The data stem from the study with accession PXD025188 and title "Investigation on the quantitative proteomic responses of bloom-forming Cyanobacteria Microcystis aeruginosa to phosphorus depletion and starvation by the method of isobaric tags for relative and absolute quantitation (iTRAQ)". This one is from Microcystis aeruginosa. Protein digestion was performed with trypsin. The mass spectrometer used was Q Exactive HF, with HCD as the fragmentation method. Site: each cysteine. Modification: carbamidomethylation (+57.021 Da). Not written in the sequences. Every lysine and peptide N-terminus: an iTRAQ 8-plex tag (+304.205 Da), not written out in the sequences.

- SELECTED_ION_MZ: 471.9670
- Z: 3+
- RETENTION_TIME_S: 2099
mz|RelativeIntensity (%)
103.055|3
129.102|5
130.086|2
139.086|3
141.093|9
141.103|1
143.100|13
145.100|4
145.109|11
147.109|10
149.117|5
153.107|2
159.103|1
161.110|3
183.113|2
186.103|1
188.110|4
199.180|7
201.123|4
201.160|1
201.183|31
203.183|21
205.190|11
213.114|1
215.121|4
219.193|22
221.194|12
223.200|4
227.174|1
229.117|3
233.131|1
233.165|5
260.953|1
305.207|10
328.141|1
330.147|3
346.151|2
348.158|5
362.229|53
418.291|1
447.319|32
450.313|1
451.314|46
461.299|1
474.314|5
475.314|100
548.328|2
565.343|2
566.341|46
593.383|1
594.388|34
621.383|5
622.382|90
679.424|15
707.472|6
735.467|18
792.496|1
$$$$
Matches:
  GLFIIDK (prob. 0.98)
Modified residues: only the fixed ones
Formula: C53[13C]14H112N14[15N]2O16
Monoisotopic mass: 1412.8853 Da
Precursor error: -4.3 ppm
Matched intensity: 66%
Protein match: thioredoxin-dependent peroxiredoxin (MAE_35830, B0JNH5)
Residues: 129-135
Order not shown by the fragments: none
Fragment annotation: internal II-CO = 199.18, internal ID-CO = 201.12, internal II = 227.17, internal ID = 229.12, b1 = 362.23, a2 = 447.32, y1 = 451.31, b2 = 475.31, y2-H2O = 548.33, y2 = 566.34, a3 = 594.39, b3 = 622.38, y3 = 679.42, a4 = 707.47, b4 = 735.47